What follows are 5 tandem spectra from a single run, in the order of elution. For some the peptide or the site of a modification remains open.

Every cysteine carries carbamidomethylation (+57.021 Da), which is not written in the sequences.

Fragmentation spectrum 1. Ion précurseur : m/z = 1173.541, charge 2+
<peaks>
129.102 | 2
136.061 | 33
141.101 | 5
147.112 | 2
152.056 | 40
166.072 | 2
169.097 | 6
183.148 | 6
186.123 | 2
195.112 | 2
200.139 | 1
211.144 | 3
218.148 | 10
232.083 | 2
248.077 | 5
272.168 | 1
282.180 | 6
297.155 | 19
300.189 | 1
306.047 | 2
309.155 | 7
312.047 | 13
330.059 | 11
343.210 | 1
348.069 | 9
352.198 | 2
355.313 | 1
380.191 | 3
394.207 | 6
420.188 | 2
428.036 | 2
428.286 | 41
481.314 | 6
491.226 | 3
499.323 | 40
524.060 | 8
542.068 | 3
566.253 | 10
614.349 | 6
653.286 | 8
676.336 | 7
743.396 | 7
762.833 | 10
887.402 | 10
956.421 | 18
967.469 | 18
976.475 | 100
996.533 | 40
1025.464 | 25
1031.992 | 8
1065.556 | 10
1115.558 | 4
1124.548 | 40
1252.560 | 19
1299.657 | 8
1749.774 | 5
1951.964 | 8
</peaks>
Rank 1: PAQPPNAGESPHS(ph)PGVEDAPIAK [0.95]
Modified residues: phosphorylation on S13
Intensity explained: 65%
Residues whose order the peaks leave open: P1-A2, P5-A7, G8-S13, P14-V16, P20-I21
Assigned peaks: {"y1-H2O": 129.102, "a2": 141.101, "y1": 147.112, "b2": 169.097, "int PI-CO": 183.148, "int PP": 195.112, "y2-H2O": 200.139, "int PI": 211.144, "y2": 218.148, "int API": 282.180, "b3": 297.155, "int PPN": 309.155, "int PPNA": 380.191, "b4": 394.207, "y4": 428.286, "y5": 499.323, "int PPNAGE": 566.253, "y6": 614.349, "b7": 676.336, "y7": 743.396, "y20-H3PO4++": 976.475, "y10": 996.533, "y20++": 1025.464, "y11-H3PO4": 1065.556, "precursor-H3PO4++": 1124.548, "b13-H3PO4": 1252.560, "y13-H3PO4": 1299.657, "b18-H3PO4": 1749.774}

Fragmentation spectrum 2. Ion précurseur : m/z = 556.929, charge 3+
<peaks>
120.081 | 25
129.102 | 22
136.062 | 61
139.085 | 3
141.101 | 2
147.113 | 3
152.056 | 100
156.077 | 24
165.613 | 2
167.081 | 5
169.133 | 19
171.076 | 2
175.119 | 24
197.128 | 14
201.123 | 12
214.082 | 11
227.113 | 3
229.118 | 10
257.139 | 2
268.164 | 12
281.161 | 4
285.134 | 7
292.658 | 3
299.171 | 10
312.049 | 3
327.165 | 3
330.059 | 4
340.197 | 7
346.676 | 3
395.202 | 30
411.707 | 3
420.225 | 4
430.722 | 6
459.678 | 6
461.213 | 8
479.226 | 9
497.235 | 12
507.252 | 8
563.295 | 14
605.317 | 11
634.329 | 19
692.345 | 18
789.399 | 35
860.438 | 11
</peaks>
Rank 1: S(ph)SGLSTPVAPSAGHLAH [0.30]; else SS(ph)GLSTPVAPSAGHLAH [0.30]; else SSGLST(ph)PVAPSAGHLAH [0.25]; else SSGLS(ph)TPVAPSAGHLAH [0.15]
The doubt is over which residue is modified.
Assigned peaks for the first candidate: {"y1": 156.077, "b3-H3PO4": 214.082, "y2": 227.113, "int PVA": 268.164, "b4-H3PO4": 327.165, "y3": 340.197, "y7++": 346.676, "y8++": 395.202, "y9++": 430.722, "int PSAGHL": 563.295, "y6": 605.317, "y7": 692.345, "y8": 789.399, "y9": 860.438}

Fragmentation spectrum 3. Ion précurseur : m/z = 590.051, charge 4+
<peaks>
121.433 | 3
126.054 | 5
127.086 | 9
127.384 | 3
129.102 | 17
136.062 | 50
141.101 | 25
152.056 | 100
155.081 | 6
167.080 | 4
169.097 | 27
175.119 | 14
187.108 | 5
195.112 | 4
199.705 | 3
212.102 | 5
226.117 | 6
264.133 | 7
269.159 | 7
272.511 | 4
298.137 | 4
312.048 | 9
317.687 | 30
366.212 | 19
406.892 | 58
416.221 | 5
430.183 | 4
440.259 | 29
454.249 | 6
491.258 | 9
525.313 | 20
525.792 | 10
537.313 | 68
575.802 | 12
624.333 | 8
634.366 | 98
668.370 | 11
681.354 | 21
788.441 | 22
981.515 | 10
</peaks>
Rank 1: PAPAETLRPFS(ph)PPQGPPPPPAR [0.80]; else PAPAET(ph)LRPFSPPQGPPPPPAR [0.10]
The doubt is over which residue is modified.
Assigned peaks for the first candidate: {"int GP-CO": 127.086, "a2": 141.101, "int GP": 155.081, "b2": 169.097, "y1": 175.119, "int PP": 195.112, "int PQ": 226.117, "y5++": 269.159, "int PAE": 298.137, "y6++": 317.687, "y7++": 366.212, "y4": 440.259, "y5": 537.313, "y6": 634.366, "int PAETLR": 668.370, "y8": 788.441}

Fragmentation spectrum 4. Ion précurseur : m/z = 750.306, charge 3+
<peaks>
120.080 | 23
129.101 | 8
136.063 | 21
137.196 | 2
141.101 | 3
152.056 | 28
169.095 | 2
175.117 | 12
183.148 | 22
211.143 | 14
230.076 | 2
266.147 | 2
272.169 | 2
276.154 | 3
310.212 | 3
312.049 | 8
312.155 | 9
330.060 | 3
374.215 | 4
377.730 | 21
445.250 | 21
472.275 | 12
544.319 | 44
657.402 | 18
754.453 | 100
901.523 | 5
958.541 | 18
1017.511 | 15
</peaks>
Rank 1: unknown

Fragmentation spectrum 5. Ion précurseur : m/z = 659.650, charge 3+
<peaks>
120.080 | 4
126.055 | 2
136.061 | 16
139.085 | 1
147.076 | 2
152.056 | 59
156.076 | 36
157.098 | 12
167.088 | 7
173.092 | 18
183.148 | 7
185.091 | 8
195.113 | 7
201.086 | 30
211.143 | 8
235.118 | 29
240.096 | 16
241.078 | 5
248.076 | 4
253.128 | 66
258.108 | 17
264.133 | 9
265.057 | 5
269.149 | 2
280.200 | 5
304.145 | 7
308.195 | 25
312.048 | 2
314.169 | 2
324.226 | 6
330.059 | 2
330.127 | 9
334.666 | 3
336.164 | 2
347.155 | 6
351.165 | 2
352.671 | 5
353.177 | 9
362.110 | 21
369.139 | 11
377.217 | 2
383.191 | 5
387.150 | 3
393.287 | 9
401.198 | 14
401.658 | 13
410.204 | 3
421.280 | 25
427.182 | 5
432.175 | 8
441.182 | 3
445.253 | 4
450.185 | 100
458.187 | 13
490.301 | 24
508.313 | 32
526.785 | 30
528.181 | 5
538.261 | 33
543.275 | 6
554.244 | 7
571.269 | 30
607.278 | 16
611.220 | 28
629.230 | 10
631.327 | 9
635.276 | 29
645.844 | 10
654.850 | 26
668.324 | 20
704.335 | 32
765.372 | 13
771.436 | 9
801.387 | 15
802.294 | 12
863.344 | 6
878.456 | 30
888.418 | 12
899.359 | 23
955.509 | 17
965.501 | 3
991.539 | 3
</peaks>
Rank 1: AEEQLPPLLSPPS(ph)PSTPH [0.98]
Modified residues: phosphorylation on S13
Intensity explained: 69%
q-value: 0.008
Residues whose order the peaks leave open: A1-E2, P12-S13, P14-T16
Assigned peaks: {"y1": 156.076, "int SP-CO": 157.098, "a2": 173.092, "int LP-CO": 183.148, "int SP": 185.091, "int PP": 195.113, "b2": 201.086, "int LP": 211.143, "y2-H2O": 235.118, "int EQ-H2O": 240.096, "y2": 253.128, "int EQ": 258.108, "int PS(ph)": 265.057, "y6-H3PO4++": 304.145, "int LPP": 308.195, "int PLL": 324.226, "b3": 330.127, "y3-H2O": 336.164, "y7-H3PO4++": 352.671, "int PPS(ph)": 362.110, "int EEQ-H2O": 369.139, "int PSTP": 383.191, "int EEQ": 387.150, "y8-H3PO4++": 401.198, "y7++": 401.658, "int LPPL": 421.280, "y8-H2O++": 441.182, "y8++": 450.185, "b4": 458.187, "int PPLLS": 508.313, "y5": 538.261, "a5": 543.275, "b5-NH3": 554.244, "b5": 571.269, "y6-H3PO4": 607.278, "y13-H3PO4++": 654.850, "b6": 668.324, "y7-H3PO4": 704.335, "b7": 765.372, "y8-H3PO4": 801.387, "b8": 878.456, "y9-H3PO4": 888.418, "y8": 899.359, "b9": 991.539}

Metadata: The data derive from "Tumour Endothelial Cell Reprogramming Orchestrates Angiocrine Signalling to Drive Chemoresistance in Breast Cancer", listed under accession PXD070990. Taxon: Mus musculus. The study asks how doxorubicin-induced reprogramming of tumour endothelial cells alters angiocrine signalling and promotes chemoresistance in the MMTV-PyMT mouse breast cancer model. For phosphoproteomics, MMTV-PyMT tumour-derived cancer cells were primed with conditioned media from tumour endothelial cells treated with vehicle or doxorubicin, then treated with vehicle (PBS) or doxorubicin for 45 minutes or 2 days. Cells lysed in 8 M urea, reduced, alkylated, trypsin-bead digested, C18 desalted; phosphopeptides enriched with TiO2; label-free LC-MS/MS on Q Exactive, Mascot search, Pescal quantification. Sample conditions: strain: MMTV-PyMT tumour-derived cancer cells; material: cultured tumour epithelial cells; time: 2 days; extract: phosphopeptides (TiO2 enrichment). Enzyme: trypsin. For these measurements the instrument was Q Exactive.